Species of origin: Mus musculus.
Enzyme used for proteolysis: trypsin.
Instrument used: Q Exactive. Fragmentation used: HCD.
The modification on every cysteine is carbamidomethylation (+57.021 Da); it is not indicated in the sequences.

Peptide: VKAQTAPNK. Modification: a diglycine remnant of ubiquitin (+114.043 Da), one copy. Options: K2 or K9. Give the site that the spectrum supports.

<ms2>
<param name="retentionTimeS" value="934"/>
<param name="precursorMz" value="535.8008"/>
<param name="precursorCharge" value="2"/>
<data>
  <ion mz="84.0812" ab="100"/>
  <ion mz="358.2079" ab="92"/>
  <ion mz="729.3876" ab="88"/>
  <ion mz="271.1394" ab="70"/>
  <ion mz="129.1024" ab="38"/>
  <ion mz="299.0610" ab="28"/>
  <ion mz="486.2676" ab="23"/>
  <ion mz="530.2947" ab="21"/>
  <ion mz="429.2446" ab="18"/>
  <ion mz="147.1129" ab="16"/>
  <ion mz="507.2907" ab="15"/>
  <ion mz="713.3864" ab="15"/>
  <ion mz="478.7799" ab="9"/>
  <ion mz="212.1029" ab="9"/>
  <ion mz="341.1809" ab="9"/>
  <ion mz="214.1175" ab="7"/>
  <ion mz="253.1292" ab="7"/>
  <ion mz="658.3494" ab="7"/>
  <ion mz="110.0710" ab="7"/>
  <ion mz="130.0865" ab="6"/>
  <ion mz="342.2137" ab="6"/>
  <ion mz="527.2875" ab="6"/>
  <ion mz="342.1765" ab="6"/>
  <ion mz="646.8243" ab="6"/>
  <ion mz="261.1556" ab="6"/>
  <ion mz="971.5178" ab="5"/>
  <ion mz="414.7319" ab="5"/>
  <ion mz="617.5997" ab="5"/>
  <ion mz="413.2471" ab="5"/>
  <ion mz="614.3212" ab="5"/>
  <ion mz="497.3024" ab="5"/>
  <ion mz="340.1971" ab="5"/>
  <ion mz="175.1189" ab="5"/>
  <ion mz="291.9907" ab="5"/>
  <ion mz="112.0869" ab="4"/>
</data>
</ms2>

It is K2, and not K9, that fits y3 at 358.2079, y5 at 530.2947 and y7 at 729.3876. The residue carrying it is K2: VK(+114.04)AQTAPNK.

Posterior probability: 99%
Peaks accounted for: imm K-NH3 at 84.0812, y1-H2O at 129.1024, y1-NH3 at 130.0865, y1 at 147.1129, internal-PN at 212.1029, y2 at 261.1556, y3-H2O at 340.1971, y3-NH3 at 341.1809, b2 at 342.2137, y3 at 358.2079, b3 at 413.2471, y4 at 429.2446, y8++ at 486.2676, prec-NH3++ at 527.2875, y5 at 530.2947, y6 at 658.3494, b6 at 713.3864, y7 at 729.3876, y8 at 971.5178